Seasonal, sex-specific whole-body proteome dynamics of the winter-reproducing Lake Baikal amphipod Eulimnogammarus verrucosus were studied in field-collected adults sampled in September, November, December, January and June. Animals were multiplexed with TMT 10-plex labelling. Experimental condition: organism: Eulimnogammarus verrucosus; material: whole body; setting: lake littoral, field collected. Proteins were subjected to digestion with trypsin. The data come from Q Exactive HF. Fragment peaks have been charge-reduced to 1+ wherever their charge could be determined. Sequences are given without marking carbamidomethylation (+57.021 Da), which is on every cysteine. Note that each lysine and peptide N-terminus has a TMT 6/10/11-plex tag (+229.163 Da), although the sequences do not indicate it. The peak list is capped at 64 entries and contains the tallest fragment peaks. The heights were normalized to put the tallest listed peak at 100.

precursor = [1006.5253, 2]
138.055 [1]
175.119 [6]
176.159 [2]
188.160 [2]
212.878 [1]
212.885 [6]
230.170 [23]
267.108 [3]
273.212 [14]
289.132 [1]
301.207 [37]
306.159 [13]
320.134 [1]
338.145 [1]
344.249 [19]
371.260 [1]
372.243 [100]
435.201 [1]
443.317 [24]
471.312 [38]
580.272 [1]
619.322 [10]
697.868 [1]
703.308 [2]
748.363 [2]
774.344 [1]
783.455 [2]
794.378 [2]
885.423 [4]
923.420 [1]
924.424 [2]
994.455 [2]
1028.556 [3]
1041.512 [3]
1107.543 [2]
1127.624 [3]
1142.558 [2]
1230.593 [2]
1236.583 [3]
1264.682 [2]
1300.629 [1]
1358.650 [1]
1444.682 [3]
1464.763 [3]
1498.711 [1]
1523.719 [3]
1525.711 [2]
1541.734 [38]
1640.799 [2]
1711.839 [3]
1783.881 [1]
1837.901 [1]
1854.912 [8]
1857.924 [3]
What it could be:
1. AAVPSGASTGVHEALEMR - near certain
Mods: only the fixed ones | Molecular formula: C82[13C]4H143N24[15N]O28S | Calculated mass: 2011.0360 Da | Error: +0.0 ppm | Share of listed intensity explained: 88% | Cleavages seen: 16 of 17 | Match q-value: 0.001 | Order not shown by the fragments: S5-G6
Assignments: 372.243 [b2]; 471.312 [b3]; 1541.734 [y15]; 301.207 [b1]; 443.317 [a3]; 230.170 [cleaved tag]; 344.249 [a2]; 273.212 [a1]; 306.159 [y2]; 619.322 [y5]; 175.119 [y1]; 885.423 [y7]; 1523.719 [y15-H2O]; 267.108 [internal HE]; 1444.682 [y14]; 1711.839 [y17]; 1028.556 [b10]; 1127.624 [b11]; 1041.512 [y9]; 1464.763 [b14]; 1640.799 [y16]; 1264.682 [b12]; 748.363 [y6]; 783.455 [b7]; 1142.558 [y10]; 1300.629 [y12]; 320.134 [internal HEA-H2O]; 338.145 [internal HEA]; 289.132 [y2-NH3]; 435.201 [y3]